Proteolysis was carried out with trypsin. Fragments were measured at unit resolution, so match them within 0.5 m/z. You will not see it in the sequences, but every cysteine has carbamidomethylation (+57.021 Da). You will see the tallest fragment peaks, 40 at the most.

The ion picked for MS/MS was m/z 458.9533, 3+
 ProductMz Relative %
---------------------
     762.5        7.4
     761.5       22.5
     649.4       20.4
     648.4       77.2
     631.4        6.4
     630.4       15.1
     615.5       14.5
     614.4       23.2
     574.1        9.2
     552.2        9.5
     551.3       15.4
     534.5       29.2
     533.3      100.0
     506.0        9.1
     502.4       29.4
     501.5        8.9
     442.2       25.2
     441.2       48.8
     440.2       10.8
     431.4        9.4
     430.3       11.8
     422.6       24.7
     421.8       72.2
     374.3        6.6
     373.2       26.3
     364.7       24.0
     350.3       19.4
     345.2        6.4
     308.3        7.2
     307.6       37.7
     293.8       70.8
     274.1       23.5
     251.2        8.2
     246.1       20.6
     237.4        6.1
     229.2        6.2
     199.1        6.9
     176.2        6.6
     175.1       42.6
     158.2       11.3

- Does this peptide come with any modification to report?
  No.

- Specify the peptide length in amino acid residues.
  It contains 11 residues.

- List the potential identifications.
  RFTQDLLKLLK
How sure: 98%

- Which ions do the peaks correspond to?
  307.6: y(5)^2
364.7: y(6)^2
421.8: y(7)^2
501.5: y(4)
533.3: b(4)
534.5: b(4)+i
648.4: b(5)
649.4: b(5)+i
761.5: b(6)
762.5: b(6)+i

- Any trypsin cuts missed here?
  2 found, after R1 and K8.

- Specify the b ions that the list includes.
  b4, b5 and b6.

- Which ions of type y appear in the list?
  y4, y5, y6 and y7.